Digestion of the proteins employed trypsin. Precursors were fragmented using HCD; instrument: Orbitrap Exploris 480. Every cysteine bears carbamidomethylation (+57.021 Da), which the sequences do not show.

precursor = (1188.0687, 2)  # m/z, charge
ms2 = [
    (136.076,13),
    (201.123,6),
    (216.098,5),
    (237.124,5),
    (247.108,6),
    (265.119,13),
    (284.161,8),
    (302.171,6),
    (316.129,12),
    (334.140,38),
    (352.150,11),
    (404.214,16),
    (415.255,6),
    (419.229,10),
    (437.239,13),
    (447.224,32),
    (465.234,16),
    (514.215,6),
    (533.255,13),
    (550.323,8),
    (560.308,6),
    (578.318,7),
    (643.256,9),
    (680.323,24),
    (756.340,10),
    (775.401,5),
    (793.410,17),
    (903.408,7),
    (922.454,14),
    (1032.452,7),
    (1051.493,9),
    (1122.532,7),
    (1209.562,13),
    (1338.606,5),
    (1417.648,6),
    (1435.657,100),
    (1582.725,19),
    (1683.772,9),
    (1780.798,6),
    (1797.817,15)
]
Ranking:
  YTSLINTFPESAEELFEGAEK 99%
Modifications: none | Calculated mass: 2374.1216 Da | Backbone bonds with an ion: 16 of 20 | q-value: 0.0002 | Measured neutral mass: 2374.123 Da | Residues whose order the peaks leave open: Y1-T2, G18-K21
Ion assignments: 404.214 = y4, 533.255 = y5, 680.323 = y6, 922.454 = y8, 1051.493 = y9, 1122.532 = y10, 1209.562 = y11, 1338.606 = y12, 1435.657 = y13, 1683.772 = y15, 1797.817 = y16, 265.119 = b2, 352.150 = b3, 465.234 = b4, 578.318 = b5, 793.410 = b7, 1582.725 = b14, 1417.648 = y13-18, 1780.798 = y16-17, 247.108 = b2-18, 334.140 = b3-18, 447.224 = b4-18, 560.308 = b5-18, 775.401 = b7-18, 237.124 = a2, 437.239 = a4, 550.323 = a5, 201.123 = internal-SL, 216.098 = internal-NT, 284.161 = internal-TSL-18, 302.171 = internal-TSL, 415.255 = internal-TSLI, 514.215 = internal-PESAE, 643.256 = internal-PESAEE, 136.076 = Y immonium